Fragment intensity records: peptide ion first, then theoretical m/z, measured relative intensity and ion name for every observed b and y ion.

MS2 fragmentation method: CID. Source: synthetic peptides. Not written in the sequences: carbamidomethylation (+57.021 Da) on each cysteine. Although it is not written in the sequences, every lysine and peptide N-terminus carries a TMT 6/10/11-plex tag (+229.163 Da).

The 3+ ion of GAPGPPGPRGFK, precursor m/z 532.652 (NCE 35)
```text
mz:188.642 ab:2 = y1^2
mz:287.192 ab:16 = b1
mz:358.229 ab:41 = b2
mz:376.276 ab:11 = y1
mz:417.263 ab:6 = y5^2
mz:445.774 ab:2 = y6^2
mz:455.282 ab:2 = b3
mz:508.796 ab:14 = b9^2
mz:512.303 ab:100 = b4
mz:537.306 ab:2 = b10^2
mz:542.827 ab:7 = y8^2
mz:580.366 ab:28 = y3
mz:609.356 ab:5 = b5
mz:610.841 ab:5 = b11^2
mz:619.864 ab:72 = y10^2
mz:655.383 ab:10 = y11^2
mz:706.409 ab:1 = b6
mz:736.467 ab:2 = y4
mz:763.430 ab:15 = b7
mz:987.594 ab:1 = y7
mz:1084.646 ab:4 = y8
```

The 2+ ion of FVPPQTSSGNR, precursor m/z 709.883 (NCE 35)
```text
mz:377.239 ab:39 = b1
mz:472.233 ab:6 = y9^2
mz:476.307 ab:50 = b2
mz:520.247 ab:4 = y5
mz:573.360 ab:2 = b3
mz:670.413 ab:2 = b4
mz:798.471 ab:4 = b5
mz:846.406 ab:7 = y8
mz:899.519 ab:4 = b6
mz:943.459 ab:100 = y9
mz:986.551 ab:2 = b7
mz:1042.528 ab:17 = y10
mz:1130.604 ab:2 = b9
mz:1244.647 ab:6 = b10
```

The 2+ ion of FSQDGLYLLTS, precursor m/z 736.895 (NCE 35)
```text
mz:320.182 ab:3 = y3
mz:377.239 ab:3 = b1
mz:433.266 ab:6 = y4
mz:592.329 ab:3 = b3
mz:596.329 ab:15 = y5
mz:707.356 ab:6 = b4
mz:709.413 ab:100 = y6
mz:877.462 ab:26 = b6
mz:1040.525 ab:35 = b7
mz:1153.609 ab:35 = b8
mz:1266.693 ab:18 = b9
```

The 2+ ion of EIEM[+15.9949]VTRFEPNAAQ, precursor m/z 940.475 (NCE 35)
```text
mz:359.213 ab:12 = b1
mz:472.297 ab:8 = b2
mz:500.246 ab:23 = y5
mz:552.800 ab:1 = b7^2
mz:601.339 ab:18 = b3
mz:626.334 ab:2 = b8^2
mz:690.855 ab:20 = b9^2
mz:739.382 ab:2 = b10^2
mz:748.375 ab:4 = b4
mz:776.357 ab:2 = y7
mz:796.403 ab:32 = b11^2
mz:831.922 ab:48 = b12^2
mz:847.443 ab:8 = b5
mz:867.440 ab:100 = b13^2
mz:1033.506 ab:8 = y9
mz:1104.592 ab:5 = b7
mz:1132.575 ab:5 = y10
mz:1251.661 ab:5 = b8
mz:1279.610 ab:5 = y11
mz:1380.703 ab:35 = b9
mz:1408.653 ab:6 = y12
mz:1521.737 ab:5 = y13
mz:1662.836 ab:2 = b12
mz:1733.873 ab:1 = b13
```

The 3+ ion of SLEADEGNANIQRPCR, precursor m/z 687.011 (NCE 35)
```text
mz:317.202 ab:3 = b1
mz:415.227 ab:4 = y6^2
mz:430.286 ab:3 = b2
mz:432.202 ab:8 = y3
mz:472.248 ab:2 = y7^2
mz:507.767 ab:4 = y8^2
mz:559.329 ab:15 = b3
mz:564.788 ab:3 = y9^2
mz:593.299 ab:32 = y10^2
mz:630.366 ab:7 = b4
mz:657.820 ab:100 = y11^2
mz:715.334 ab:1 = y12^2
mz:716.362 ab:2 = y5
mz:745.393 ab:45 = b5
mz:750.852 ab:14 = y13^2
mz:814.416 ab:12 = b13^2
mz:815.374 ab:6 = y14^2
mz:862.942 ab:2 = b14^2
mz:871.916 ab:3 = y15^2
mz:874.436 ab:12 = b6
mz:931.457 ab:2 = b7
mz:943.489 ab:16 = y7
mz:1045.500 ab:3 = b8
mz:1116.537 ab:1 = b9
```

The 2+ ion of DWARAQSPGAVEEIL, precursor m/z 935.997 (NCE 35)
```text
mz:345.197 ab:5 = b1
mz:531.276 ab:1 = b2
mz:599.812 ab:2 = b9^2
mz:602.340 ab:2 = y5
mz:635.331 ab:9 = b10^2
mz:670.862 ab:2 = y13^2
mz:684.865 ab:10 = b11^2
mz:749.386 ab:27 = b12^2
mz:758.415 ab:3 = b4
mz:813.907 ab:100 = b13^2
mz:827.451 ab:6 = y8
mz:829.452 ab:2 = b5
mz:870.449 ab:54 = b14^2
mz:914.483 ab:3 = y9
mz:957.510 ab:5 = b6
mz:1044.542 ab:9 = b7
mz:1269.680 ab:4 = y12
mz:1340.717 ab:3 = y13
mz:1368.722 ab:4 = b11
mz:1497.765 ab:2 = b12
mz:1526.796 ab:7 = y14
mz:1626.807 ab:1 = b13
```

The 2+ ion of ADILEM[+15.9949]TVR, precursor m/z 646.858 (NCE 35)
```text
mz:416.234 ab:100 = b2
mz:522.270 ab:25 = y4
mz:771.445 ab:75 = b5
mz:877.481 ab:50 = y7
```

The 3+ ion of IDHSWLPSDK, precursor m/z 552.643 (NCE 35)
```text
mz:298.174 ab:1 = b3^2
mz:338.197 ab:50 = y4^2
mz:341.690 ab:4 = b4^2
mz:376.276 ab:10 = y1
mz:394.739 ab:8 = y5^2
mz:434.729 ab:58 = b5^2
mz:458.281 ab:2 = b2
mz:491.303 ab:63 = y2
mz:531.295 ab:32 = y7^2
mz:539.798 ab:3 = b7^2
mz:578.335 ab:16 = y3
mz:583.314 ab:2 = b8^2
mz:595.340 ab:5 = b3
mz:640.827 ab:3 = b9^2
mz:657.338 ab:3 = y9^2
mz:675.387 ab:100 = y4
mz:682.372 ab:6 = b4
mz:788.472 ab:8 = y5
mz:868.451 ab:5 = b5
mz:981.536 ab:19 = b6
```

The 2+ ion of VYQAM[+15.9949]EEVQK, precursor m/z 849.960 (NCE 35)
```text
mz:329.239 ab:50 = b1
mz:376.276 ab:50 = y1
mz:492.302 ab:50 = b2
mz:504.334 ab:50 = y2
mz:603.403 ab:100 = y3
mz:620.361 ab:100 = b3
mz:691.398 ab:50 = b4
mz:732.445 ab:50 = y4
mz:1079.560 ab:50 = y7
mz:1370.682 ab:100 = y9
```

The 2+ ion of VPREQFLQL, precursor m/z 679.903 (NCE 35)
```text
mz:260.160 ab:3 = y2
mz:329.239 ab:32 = b1
mz:356.221 ab:4 = b4^2
mz:373.245 ab:1 = y3
mz:420.250 ab:5 = b5^2
mz:493.785 ab:14 = b6^2
mz:520.313 ab:1 = y4
mz:550.327 ab:36 = b7^2
mz:582.393 ab:3 = b3
mz:614.356 ab:100 = b8^2
mz:648.372 ab:3 = y5
mz:711.435 ab:5 = b4
mz:839.494 ab:4 = b5
mz:986.562 ab:7 = b6
mz:1030.568 ab:98 = y8
mz:1099.646 ab:23 = b7
mz:1227.705 ab:1 = b8
```

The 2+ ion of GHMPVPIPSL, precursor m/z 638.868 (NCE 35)
```text
mz:219.134 ab:3 = y2
mz:316.187 ab:67 = y3
mz:376.210 ab:13 = b5^2
mz:424.251 ab:7 = b2
mz:481.278 ab:36 = b7^2
mz:526.324 ab:25 = y5
mz:529.805 ab:3 = b8^2
mz:555.291 ab:10 = b3
mz:573.321 ab:37 = b9^2
mz:722.445 ab:5 = y7
mz:751.412 ab:63 = b5
mz:853.485 ab:1 = y8
mz:961.549 ab:100 = b7
```